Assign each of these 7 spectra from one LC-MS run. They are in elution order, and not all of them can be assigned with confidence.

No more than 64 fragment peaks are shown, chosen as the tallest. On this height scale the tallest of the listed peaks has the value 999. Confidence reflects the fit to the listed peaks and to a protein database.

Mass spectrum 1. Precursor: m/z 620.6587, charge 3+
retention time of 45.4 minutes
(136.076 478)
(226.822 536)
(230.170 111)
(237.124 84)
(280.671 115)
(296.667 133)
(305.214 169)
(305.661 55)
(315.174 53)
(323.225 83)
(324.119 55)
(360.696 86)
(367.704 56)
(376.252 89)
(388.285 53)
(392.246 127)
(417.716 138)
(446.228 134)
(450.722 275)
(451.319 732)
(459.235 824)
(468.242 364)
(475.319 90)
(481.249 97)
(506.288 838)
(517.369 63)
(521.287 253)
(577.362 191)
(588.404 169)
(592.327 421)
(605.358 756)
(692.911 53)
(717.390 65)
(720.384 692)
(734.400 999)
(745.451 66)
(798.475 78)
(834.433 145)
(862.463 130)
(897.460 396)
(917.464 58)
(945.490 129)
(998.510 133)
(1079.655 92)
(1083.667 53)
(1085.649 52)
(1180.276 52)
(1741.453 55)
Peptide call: [+304.2071]-SNVEQTYD[-18.0106]GEK[+304.2071]
Confidence: toss-up
Alternative assignments: [+304.2071]-SNVEQT[-18.0106]YDGEK[+304.2071] (long shot); [+304.2071]-SNVEQTYDGE[-18.0106]K[+304.2071] (long shot)
From protein: FecR protein domain-containing protein (Bd2642, Q6MJX4) | Measured neutral mass: 1858.954 Da
Fragment annotation (best match): 136.076 [immonium Y] | 305.214 [intact tag] | 367.704 [y4^2] | 392.246 [b1] | 451.319 [y1] | 506.288 [b2] | 577.362 [a3] | 605.358 [b3] | 734.400 [b4] | 862.463 [b5] | 897.460 [y5] | 945.490 [b6-H2O] | 998.510 [y6]

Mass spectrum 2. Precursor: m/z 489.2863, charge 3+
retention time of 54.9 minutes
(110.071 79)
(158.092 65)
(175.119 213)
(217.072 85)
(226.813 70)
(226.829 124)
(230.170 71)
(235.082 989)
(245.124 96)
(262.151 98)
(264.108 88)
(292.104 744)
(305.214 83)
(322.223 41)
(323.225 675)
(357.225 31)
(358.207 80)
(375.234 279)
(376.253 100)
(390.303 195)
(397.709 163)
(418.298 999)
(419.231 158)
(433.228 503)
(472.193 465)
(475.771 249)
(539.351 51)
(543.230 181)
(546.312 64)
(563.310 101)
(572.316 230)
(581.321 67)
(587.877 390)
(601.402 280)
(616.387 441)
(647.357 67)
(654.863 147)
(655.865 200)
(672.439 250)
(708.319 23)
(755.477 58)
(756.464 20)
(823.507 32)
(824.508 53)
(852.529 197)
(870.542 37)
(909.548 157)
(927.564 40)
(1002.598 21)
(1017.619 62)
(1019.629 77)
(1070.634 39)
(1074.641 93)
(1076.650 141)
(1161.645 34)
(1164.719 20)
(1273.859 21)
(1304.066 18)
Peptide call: [+304.2071]-HN[-17.0265]GPTALILSR
Confidence: likely
Measured neutral mass: 1464.837 Da
Fragment annotation: 110.071 [immonium H] | 158.092 [y1-NH3] | 175.119 [y1] | 245.124 [y2-NH3] | 262.151 [y2] | 305.214 [intact tag] | 357.225 [y3-H2O] | 358.207 [y3-NH3] | 375.234 [y3] | 397.709 [b5^2] | 433.228 [b6^2] | 546.312 [b8^2] | 601.402 [y5] | 672.439 [y6] | 755.477 [y7-H2O] | 756.464 [y7-NH3] | 852.529 [y8-H2O] | 870.542 [y8] | 909.548 [y9-H2O] | 927.564 [y9]

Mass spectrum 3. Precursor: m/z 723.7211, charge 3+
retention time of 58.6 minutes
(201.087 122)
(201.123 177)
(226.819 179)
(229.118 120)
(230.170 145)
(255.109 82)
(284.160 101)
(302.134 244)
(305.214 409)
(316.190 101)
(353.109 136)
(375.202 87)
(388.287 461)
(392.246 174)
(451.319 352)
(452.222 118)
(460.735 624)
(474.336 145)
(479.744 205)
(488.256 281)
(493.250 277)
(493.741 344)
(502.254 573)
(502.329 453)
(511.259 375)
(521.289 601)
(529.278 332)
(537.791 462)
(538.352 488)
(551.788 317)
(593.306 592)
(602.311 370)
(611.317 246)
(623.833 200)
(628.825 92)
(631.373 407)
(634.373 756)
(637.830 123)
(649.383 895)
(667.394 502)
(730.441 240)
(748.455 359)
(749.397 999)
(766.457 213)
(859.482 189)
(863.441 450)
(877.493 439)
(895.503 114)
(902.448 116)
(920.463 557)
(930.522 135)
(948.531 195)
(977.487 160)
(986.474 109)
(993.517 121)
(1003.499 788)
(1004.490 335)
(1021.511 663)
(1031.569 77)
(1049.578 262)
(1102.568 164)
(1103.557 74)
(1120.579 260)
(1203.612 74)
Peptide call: [+304.2071]-SELDNGTVTAEVE[-18.0106]SK[+304.2071]
Confidence: likely
Alternative assignments: [+304.2071]-SELDNGTVTAE[-18.0106]VESK[+304.2071] (long shot)
From protein: Major outer membrane protein (Bd0427, Q6MQN4) | Measured neutral mass: 2168.141 Da
Fragment annotation (best match): 201.087 [AE internal] | 201.123 [TV internal] | 229.118 [LD internal] | 302.134 [TAE internal] | 305.214 [intact tag] | 316.190 [y3-H2O^2] | 392.246 [b1] | 451.319 [y1] | 521.289 [b2] | 538.352 [y2] | 593.306 [y14^3] | 631.373 [y3-H2O] | 634.373 [b3] | 649.383 [y3] | 730.441 [y4-H2O] | 748.455 [y4] | 749.397 [b4] | 859.482 [y5-H2O] | 863.441 [b5] | 877.493 [y5] | 902.448 [b6-H2O] | 920.463 [b6] | 930.522 [y6-H2O] | 948.531 [y6] | 993.517 [a7] | 1003.499 [b7-H2O] | 1004.490 [b7-NH3] | 1021.511 [b7] | 1031.569 [y7-H2O] | 1049.578 [y7] | 1102.568 [b8-H2O] | 1103.557 [b8-NH3] | 1120.579 [b8] | 1203.612 [b9-H2O]

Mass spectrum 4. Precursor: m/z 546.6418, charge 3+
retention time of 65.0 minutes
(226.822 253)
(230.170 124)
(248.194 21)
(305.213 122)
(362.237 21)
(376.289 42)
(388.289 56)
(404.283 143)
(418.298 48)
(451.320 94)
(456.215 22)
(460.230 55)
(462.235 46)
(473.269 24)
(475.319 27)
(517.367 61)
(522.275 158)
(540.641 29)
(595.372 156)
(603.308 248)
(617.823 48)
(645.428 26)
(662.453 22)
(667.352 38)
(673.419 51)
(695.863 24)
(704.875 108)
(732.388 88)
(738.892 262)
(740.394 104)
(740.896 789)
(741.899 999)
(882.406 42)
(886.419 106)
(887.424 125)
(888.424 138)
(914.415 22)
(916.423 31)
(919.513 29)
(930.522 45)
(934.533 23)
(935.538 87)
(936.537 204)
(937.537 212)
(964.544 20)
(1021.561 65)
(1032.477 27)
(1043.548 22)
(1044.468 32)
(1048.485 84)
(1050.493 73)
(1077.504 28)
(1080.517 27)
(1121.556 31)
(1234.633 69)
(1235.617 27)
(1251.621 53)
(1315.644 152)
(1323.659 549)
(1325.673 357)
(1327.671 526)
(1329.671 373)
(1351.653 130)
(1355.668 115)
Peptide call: [+304.2071]-VLGANFDGSK[+304.2071] plus a sodium ion in place of a proton (+21.982 Da), site not determined
Confidence: toss-up
Measured neutral mass: 1636.904 Da
Fragment annotation: 305.213 [intact tag] | 376.289 [a1] | 404.283 [b1] | 451.320 [y1] | 517.367 [b2] | 540.641 [precursor-H2O^3] | 595.372 [y3] | 617.823 [y9^2] | 645.428 [b4] | 732.388 [y4] | 1043.548 [b7] | 1121.556 [y8] | 1234.633 [y9]

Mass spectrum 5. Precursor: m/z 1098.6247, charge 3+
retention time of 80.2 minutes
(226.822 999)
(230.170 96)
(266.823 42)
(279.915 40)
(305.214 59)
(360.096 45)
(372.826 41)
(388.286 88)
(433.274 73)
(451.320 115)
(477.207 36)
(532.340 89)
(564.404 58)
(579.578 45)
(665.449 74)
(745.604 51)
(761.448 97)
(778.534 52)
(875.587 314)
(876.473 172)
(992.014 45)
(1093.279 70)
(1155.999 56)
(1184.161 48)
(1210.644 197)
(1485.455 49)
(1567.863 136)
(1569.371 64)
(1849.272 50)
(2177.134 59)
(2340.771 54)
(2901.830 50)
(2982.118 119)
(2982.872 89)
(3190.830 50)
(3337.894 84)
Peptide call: [+304.2071]-QVTQN[+0.9840]GTATQETFQFK[+304.2071]PLTLK[+304.2071]
Confidence: very likely
PTMs: a TMTpro tag on the N-terminus, deamidation on N5, a TMTpro tag on K16 and a TMTpro tag on K21 | Calculated monoisotopic mass: 3292.8489 Da | Share of listed intensity explained: 29% | From protein: Fimbrial assembly protein (pilQ, Q6MPI6) | Measured neutral mass: 3292.852 Da
Fragment annotation: 305.214 [intact tag] | 433.274 [b1] | 451.320 [y1] | 532.340 [b2] | 564.404 [y2] | 665.449 [y3] | 761.448 [b4] | 778.534 [y4] | 875.587 [y5] | 876.473 [b5]

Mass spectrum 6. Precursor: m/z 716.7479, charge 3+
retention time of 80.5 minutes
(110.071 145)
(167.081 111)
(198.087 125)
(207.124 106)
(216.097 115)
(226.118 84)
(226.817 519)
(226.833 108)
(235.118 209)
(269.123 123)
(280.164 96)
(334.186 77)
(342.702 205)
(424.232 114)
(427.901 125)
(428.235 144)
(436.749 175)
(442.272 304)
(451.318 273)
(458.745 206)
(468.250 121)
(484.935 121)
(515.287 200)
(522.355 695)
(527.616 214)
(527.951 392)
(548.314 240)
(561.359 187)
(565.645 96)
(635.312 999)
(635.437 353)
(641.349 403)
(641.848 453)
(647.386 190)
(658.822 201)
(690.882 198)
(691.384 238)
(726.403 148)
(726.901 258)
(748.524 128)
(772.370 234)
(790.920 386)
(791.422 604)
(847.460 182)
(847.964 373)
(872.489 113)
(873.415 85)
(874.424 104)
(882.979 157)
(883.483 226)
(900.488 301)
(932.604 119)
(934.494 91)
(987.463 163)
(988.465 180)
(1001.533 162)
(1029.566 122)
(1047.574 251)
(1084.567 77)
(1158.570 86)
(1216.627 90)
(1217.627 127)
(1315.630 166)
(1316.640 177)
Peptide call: [+304.2071]-GWVD[-18.0106]GVTTNPSLIAK[+304.2071]
Confidence: very likely
PTMs: a TMTpro tag on the N-terminus, dehydration on D4 and a TMTpro tag on K15 | Calculated monoisotopic mass: 2147.2236 Da | Share of listed intensity explained: 21% | From protein: Probable transaldolase (tal, Q6MRM6) | Measured neutral mass: 2147.222 Da
Fragment annotation: 451.318 [y1] | 522.355 [y2] | 548.314 [b2] | 635.437 [y3] | 647.386 [b3] | 748.524 [y4] | 872.489 [a6] | 900.488 [b6] | 932.604 [y6] | 1001.533 [b7] | 1084.567 [b8-H2O] | 1216.627 [b9] | 1217.627 [b9 isotope]

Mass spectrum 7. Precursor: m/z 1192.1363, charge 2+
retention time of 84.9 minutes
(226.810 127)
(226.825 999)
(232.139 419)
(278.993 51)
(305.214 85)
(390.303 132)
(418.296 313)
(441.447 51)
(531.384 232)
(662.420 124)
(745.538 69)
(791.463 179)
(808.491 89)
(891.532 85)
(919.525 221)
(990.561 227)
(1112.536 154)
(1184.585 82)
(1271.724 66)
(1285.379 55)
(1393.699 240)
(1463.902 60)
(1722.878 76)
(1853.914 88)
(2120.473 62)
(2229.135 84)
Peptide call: [+304.2071]-ILMEQAPIAPIYQYTN[+0.9840]GR
Confidence: very likely
PTMs: a TMTpro tag on the N-terminus and deamidation on N16 | Calculated monoisotopic mass: 2382.2578 Da | Share of listed intensity explained: 57% | Measured neutral mass: 2382.258 Da
Fragment annotation: 232.139 [y2] | 305.214 [intact tag] | 390.303 [a1] | 418.296 [b1] | 531.384 [b2] | 662.420 [b3] | 791.463 [b4] | 891.532 [a5] | 919.525 [b5] | 990.561 [b6] | 1112.536 [y9] | 1271.724 [b9] | 1393.699 [y12]

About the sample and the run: The protease used was trypsin. Data were collected on Orbitrap Fusion Lumos.